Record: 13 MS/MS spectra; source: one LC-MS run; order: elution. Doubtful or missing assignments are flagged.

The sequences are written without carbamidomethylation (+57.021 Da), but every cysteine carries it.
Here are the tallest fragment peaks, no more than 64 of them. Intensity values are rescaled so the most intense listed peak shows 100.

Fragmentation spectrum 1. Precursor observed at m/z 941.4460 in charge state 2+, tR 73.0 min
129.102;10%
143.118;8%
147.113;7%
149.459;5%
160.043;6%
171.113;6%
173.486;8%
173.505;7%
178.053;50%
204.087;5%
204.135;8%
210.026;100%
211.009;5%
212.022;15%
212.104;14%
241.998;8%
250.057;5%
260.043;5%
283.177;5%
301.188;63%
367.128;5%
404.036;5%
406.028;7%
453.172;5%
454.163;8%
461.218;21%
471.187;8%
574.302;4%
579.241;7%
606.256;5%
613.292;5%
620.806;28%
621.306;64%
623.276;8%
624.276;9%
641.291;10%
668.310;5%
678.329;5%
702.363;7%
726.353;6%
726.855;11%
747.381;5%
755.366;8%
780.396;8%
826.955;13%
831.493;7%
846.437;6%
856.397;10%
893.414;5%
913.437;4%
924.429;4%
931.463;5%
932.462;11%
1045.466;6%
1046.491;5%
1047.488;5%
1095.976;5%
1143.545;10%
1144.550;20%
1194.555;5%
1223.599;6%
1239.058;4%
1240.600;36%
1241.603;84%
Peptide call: GISN[Deamidated]GPNPPDTQQLCPGK picked at isotope +1 (85%)
Labelled peaks:
- y1-H2O, 129.102
- a2, 143.118
- y1, 147.113
- b2, 171.113
- y2, 204.135
- y3-H2O, 283.177
- y3, 301.188
- y4, 461.218
- y5, 574.302
- a7, 613.292
- y11++, 620.806
- y11++ iso1, 621.306
- b7-H2O, 623.276
- b7-H2O iso1, 624.276
- b7, 641.291
- y6, 702.363
- y13++, 726.353
- y13++ iso1, 726.855
- y8, 931.463
- y8 iso1, 932.462
- y9, 1046.491
- y9 iso1, 1047.488
- y10, 1143.545
- y10 iso1, 1144.550
- y11, 1240.600
- y11 iso1, 1241.603

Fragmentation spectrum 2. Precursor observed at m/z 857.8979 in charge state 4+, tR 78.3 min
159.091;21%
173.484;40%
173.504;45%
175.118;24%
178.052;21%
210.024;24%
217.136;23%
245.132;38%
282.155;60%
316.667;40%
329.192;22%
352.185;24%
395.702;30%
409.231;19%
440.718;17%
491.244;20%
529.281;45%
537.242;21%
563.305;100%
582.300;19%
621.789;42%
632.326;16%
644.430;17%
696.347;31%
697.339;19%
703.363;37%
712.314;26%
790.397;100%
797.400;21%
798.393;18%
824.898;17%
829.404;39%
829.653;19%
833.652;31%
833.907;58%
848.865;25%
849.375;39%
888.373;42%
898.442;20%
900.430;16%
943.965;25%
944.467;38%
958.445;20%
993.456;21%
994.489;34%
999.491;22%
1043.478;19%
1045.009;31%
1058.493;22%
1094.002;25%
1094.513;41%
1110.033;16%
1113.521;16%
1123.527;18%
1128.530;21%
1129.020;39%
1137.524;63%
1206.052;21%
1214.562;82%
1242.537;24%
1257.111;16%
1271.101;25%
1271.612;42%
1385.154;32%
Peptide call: RYYVNTTTNETTWERPSSSPGISAS[Phospho]PGPHR (99%)
Labelled peaks:
- immonium W, 159.091
- y1, 175.118
- y5++, 282.155
- y6-H3PO4++, 316.667
- y7-H3PO4++, 352.185
- y8-H3PO4++, 395.702
- y3, 409.231
- b7-H2O++, 440.718
- b8-H2O++, 491.244
- y11-H3PO4++, 529.281
- y5, 563.305
- b4, 582.300
- b10++, 621.789
- y6-H3PO4, 632.326
- b5, 696.347
- y7-H3PO4, 703.363
- y8-H3PO4, 790.397
- b6, 797.400
- y8, 888.373
- b7, 898.442
- b24+++, 900.430
- y18-H3PO4++, 943.965
- y18-H3PO4++ iso1, 944.467
- b15++, 958.445
- y19-H3PO4++, 994.489
- b8, 999.491
- y19++, 1043.478
- y20-H3PO4++, 1045.009
- y10, 1058.493
- b18++, 1094.002
- b18++ iso1, 1094.513
- b9, 1113.521
- b19-H2O++, 1128.530
- b19-NH3++, 1129.020
- b19++, 1137.524
- b21-NH3++, 1206.052
- b21++, 1214.562
- b22++, 1271.101
- b22++ iso1, 1271.612

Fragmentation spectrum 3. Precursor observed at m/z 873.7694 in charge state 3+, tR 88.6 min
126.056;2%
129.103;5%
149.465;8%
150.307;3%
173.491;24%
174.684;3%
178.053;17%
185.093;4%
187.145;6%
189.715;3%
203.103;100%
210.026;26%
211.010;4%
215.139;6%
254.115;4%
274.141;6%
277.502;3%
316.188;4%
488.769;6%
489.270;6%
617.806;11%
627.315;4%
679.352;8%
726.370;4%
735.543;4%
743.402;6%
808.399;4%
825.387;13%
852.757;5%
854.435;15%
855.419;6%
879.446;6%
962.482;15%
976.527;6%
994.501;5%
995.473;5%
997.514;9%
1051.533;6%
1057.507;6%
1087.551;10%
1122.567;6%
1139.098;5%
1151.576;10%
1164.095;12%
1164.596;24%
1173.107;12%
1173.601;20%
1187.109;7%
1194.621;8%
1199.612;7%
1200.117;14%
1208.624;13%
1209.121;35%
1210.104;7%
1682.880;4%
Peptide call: TLTLCHQPEATLPARPQEEATAPS picked at isotope +1 (90%)
Labelled peaks:
- y2-H2O, 185.093
- a2, 187.145
- y2, 203.103
- b2, 215.139
- y3, 274.141
- b3, 316.188
- b11-H2O++, 617.806
- y12++, 627.315
- b6, 726.370
- b7, 854.435
- b20++, 1122.567
- b10, 1151.576
- b21-H2O++, 1164.095
- b21-NH3++, 1164.596
- b21++, 1173.107
- b21++ iso1, 1173.601
- b22-H2O++, 1199.612
- b22-NH3++, 1200.117
- b22++, 1208.624
- b22++ iso1, 1209.121

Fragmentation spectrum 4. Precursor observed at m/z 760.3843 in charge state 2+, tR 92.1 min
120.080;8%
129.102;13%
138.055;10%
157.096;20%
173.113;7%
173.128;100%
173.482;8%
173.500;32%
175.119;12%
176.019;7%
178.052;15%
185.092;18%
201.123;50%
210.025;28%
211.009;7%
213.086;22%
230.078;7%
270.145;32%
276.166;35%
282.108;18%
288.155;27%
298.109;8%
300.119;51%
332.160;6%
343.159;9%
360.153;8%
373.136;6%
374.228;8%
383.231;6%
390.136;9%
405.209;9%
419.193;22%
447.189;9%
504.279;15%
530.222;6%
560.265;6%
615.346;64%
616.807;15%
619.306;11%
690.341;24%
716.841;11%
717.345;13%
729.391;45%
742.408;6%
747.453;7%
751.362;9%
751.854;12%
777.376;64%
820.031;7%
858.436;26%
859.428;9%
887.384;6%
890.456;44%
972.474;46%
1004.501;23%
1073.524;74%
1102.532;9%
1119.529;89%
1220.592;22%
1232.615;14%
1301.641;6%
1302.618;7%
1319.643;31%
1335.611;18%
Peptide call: TVSLN[Deamidated]NLSADEVTR (98%)
Labelled peaks:
- a2, 173.128
- y1, 175.119
- b2, 201.123
- internal-N[Deamidated]N, 230.078
- b3-H2O, 270.145
- y2, 276.166
- b3, 288.155
- internal-LN[Deamidated]N, 343.159
- b4-H2O, 383.231
- y4, 504.279
- y10++, 560.265
- y11++, 616.807
- y5, 619.306
- y6, 690.341
- y7, 777.376
- y8, 890.456
- y9, 1004.501
- y10, 1119.529
- y11, 1232.615
- y12-H2O, 1301.641
- y12-NH3, 1302.618
- y12, 1319.643

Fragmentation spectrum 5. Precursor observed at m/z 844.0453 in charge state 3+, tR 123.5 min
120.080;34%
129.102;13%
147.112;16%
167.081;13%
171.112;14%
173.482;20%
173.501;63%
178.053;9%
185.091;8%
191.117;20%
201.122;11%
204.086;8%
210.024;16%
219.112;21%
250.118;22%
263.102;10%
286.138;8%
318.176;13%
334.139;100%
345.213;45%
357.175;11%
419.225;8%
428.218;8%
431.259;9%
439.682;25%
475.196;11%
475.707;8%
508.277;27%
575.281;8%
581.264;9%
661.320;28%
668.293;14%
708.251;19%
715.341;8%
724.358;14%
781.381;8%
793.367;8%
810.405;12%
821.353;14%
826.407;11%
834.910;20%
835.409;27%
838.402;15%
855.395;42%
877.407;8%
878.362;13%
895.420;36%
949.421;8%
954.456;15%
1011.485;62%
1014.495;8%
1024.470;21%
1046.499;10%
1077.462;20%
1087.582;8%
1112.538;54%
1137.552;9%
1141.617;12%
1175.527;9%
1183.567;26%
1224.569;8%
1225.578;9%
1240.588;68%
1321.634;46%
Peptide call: M[Oxidation]EGGSTEIGAQMPSLEGGLSTSDMK picked at isotope +1 (99%)
Labelled peaks:
- y1-H2O, 129.102
- y1, 147.112
- internal-LEGG, 357.175
- y5, 581.264
- y13++, 661.320
- y6, 668.293
- b7, 708.251
- y7, 781.381
- y8, 838.402
- y9-H2O, 877.407
- b9, 878.362
- y9, 895.420
- y10, 1024.470
- b11, 1077.462
- y11, 1137.552
- y12, 1224.569
- y12 iso1, 1225.578
- y13, 1321.634

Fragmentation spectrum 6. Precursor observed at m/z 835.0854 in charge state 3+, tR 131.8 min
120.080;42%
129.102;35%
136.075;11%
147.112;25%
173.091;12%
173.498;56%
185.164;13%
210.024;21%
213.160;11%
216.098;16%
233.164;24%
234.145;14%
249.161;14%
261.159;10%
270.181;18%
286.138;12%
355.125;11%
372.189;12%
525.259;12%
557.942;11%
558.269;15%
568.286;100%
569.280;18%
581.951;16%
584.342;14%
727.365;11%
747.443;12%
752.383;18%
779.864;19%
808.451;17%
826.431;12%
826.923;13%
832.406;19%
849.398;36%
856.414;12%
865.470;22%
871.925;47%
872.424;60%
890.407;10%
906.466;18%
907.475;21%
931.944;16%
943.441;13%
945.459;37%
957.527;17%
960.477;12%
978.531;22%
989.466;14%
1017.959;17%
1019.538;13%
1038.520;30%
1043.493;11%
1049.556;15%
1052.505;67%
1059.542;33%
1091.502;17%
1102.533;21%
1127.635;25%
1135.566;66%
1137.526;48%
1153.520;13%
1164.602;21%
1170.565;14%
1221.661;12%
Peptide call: TAAQIVSEQQLELMQDQEALEK picked at isotope +1 (90%)
Labelled peaks:
- y1-H2O, 129.102
- y1, 147.112
- b2, 173.091
- b4, 372.189
- b6, 584.342
- y7, 832.406
- y8-NH3, 943.441
- y8, 960.477
- b10-H2O, 1038.520
- y9, 1091.502

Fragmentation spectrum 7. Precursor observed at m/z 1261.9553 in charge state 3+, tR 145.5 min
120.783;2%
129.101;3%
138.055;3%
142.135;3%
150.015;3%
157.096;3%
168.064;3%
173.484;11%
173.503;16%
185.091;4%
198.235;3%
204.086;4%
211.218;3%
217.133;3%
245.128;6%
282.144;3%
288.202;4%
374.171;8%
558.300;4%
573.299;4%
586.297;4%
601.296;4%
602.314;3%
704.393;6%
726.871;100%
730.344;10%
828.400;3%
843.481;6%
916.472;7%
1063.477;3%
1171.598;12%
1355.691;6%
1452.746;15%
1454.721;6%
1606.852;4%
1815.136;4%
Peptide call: AKQVMSVVQDEESGLPFEAGVEPPSPASPDSVTELR picked at isotope +1 (60%)
Labelled peaks:
- internal-GV-CO, 129.101
- internal-GV, 157.096
- internal-PS, 185.091
- internal-PF-CO, 217.133
- internal-PF, 245.128
- internal-PPS, 282.144
- y2, 288.202
- internal-PFE, 374.171
- b5, 558.300
- y11++, 586.297
- internal-PFEAGV, 601.296
- y6, 704.393
- y14++, 726.871
- b8, 843.481
- y8, 916.472
- y11, 1171.598
- y13, 1355.691
- y14, 1452.746

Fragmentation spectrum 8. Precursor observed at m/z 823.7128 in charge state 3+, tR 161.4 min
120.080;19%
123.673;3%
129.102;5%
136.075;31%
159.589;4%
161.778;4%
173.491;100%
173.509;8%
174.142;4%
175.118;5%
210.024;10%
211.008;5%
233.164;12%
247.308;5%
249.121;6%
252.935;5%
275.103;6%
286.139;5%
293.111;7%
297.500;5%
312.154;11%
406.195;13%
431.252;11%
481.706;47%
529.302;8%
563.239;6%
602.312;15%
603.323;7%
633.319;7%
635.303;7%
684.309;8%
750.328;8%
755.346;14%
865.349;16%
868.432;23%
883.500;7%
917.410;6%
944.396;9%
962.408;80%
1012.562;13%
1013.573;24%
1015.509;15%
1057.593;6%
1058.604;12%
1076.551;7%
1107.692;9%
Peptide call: DNFHGLAIFLDTYPN[Deamidated]DETTER (98%)
Labelled peaks:
- immonium F, 120.080
- immonium Y, 136.075
- y1, 175.118
- y8++, 481.706
- y9++, 563.239
- y5, 635.303
- b6, 684.309
- y6, 750.328
- b7, 755.346
- y7, 865.349
- b8, 868.432
- y8-H2O, 944.396
- y8, 962.408
- b9, 1015.509

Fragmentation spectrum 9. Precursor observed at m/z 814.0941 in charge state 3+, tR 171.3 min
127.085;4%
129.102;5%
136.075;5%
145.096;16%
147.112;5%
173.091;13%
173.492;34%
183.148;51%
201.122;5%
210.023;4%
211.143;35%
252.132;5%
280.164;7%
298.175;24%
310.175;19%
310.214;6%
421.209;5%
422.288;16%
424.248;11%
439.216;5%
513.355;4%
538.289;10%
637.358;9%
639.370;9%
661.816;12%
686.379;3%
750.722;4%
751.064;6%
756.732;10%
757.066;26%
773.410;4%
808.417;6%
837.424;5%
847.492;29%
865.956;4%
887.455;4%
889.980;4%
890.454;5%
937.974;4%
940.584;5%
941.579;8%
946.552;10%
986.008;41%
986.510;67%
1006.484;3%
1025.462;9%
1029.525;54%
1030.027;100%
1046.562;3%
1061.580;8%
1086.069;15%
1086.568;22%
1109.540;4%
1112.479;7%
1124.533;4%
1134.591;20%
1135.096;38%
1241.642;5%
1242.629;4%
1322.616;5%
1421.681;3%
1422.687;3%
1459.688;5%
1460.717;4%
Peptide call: ATPLSPTVTLSMSADVPLVVEYK and a sodium ion in place of a proton (+21.982 Da), position not fixed by the fragments (90%)
Labelled peaks:
- y1-H2O, 129.102
- immonium Y, 136.075
- a2, 145.096
- y1, 147.112
- b2, 173.091
- b3-H2O, 252.132
- internal-PLS-H2O, 280.164
- internal-PLS, 298.175
- y2, 310.175
- internal-VPL, 310.214
- y3-H2O, 421.209
- y7++, 424.248
- y3, 439.216
- y4, 538.289
- y5, 637.358
- y21+++, 756.732
- y21+++ iso1, 757.066
- precursor-NH3+++, 808.417
- y15++, 837.424
- y7, 847.492
- y8, 946.552
- y18++, 986.008
- y18++ iso1, 986.510
- y19++, 1029.525
- y19++ iso1, 1030.027
- y20++, 1086.069
- y20++ iso1, 1086.568
- y21++, 1134.591
- y21++ iso1, 1135.096
- y11, 1241.642
- y13, 1459.688

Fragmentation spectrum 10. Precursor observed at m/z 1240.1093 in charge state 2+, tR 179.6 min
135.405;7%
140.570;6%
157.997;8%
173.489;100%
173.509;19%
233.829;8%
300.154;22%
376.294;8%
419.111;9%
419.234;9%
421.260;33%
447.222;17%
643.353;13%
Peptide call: VEAFPVSQGEVN[Deamidated]GTDCLTLSAIGI picked at isotope +1 (55%)
Labelled peaks:
- b3, 300.154
- b4, 447.222
- b6, 643.353

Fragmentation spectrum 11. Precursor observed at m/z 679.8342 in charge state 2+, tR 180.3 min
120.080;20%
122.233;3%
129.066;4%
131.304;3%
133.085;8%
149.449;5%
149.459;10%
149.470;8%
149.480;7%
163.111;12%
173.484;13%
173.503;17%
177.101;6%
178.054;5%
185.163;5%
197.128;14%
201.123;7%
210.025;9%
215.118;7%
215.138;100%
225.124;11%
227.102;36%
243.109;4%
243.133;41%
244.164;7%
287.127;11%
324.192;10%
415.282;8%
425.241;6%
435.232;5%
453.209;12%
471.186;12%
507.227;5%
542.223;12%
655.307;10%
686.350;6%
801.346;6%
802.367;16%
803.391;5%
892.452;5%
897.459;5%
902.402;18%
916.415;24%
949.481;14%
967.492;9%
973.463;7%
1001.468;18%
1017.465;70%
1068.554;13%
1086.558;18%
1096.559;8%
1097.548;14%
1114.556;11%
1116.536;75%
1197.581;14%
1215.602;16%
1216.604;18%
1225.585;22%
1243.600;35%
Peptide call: unassigned

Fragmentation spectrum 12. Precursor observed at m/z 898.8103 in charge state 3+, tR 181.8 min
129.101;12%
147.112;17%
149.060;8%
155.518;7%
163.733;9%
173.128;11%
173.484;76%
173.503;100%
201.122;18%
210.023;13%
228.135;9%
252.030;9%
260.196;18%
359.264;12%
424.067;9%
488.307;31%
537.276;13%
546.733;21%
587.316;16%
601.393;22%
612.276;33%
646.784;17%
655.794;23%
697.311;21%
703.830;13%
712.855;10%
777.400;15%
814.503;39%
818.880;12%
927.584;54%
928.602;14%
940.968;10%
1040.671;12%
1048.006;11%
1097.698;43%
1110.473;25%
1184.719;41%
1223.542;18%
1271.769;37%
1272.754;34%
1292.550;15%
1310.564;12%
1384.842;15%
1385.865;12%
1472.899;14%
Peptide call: GASIAHCPNSN[Deamidated]LSLSSGLLNVLEVLK (50%); GASIAHCPN[Deamidated]SNLSLSSGLLNVLEVLK (45%)
Localization is not certain.
Labelled peaks (first sequence):
- y1-H2O, 129.101
- y1, 147.112
- internal-SI-CO, 173.128
- internal-SI, 201.122
- internal-LN, 228.135
- y2, 260.196
- y3, 359.264
- y4, 488.307
- b6, 537.276
- b11-H2O++, 546.733
- y5, 601.393
- b12++, 612.276
- b13-H2O++, 646.784
- b13++, 655.794
- b7, 697.311
- b14-NH3++, 703.830
- y7, 814.503
- b17-H2O++, 818.880
- y8, 927.584
- b19++, 940.968
- y9, 1040.671
- y10, 1097.698
- b11, 1110.473
- y11, 1184.719
- b12, 1223.542
- y12, 1271.769
- b13-H2O, 1292.550
- b13, 1310.564
- y13, 1384.842

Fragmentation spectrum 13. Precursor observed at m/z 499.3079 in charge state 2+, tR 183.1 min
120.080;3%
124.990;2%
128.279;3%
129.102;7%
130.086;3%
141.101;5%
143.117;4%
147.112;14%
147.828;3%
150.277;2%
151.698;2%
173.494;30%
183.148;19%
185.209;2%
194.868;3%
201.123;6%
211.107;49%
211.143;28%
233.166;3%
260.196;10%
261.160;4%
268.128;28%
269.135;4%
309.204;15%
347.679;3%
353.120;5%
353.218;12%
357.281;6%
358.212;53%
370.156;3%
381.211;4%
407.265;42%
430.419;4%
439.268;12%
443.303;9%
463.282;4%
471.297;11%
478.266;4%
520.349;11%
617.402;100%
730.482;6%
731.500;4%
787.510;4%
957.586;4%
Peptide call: IN[Ammonia-loss]GLPIFLK (75%)
Labelled peaks:
- immonium F, 120.080
- y1-H2O, 129.102
- y1-NH3, 130.086
- y1, 147.112
- internal-LP-CO, 183.148
- b2, 211.107
- internal-LP, 211.143
- internal-IF-CO, 233.166
- y2, 260.196
- internal-IF, 261.160
- b3, 268.128
- y5++, 309.204
- a4, 353.218
- internal-PIF, 358.212
- b4, 381.211
- y3, 407.265
- internal-LPIF, 471.297
- b5, 478.266
- y4, 520.349
- y5, 617.402
- y6, 730.482
- y7, 787.510

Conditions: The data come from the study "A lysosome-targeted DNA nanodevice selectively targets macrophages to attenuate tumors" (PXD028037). Sample organism: Mus musculus. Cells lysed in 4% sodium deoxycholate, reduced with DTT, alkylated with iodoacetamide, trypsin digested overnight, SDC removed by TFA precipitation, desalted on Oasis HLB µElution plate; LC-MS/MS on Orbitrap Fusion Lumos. The enzyme used for digestion was trypsin. Instrument: Orbitrap Fusion Lumos; fragmentation: HCD.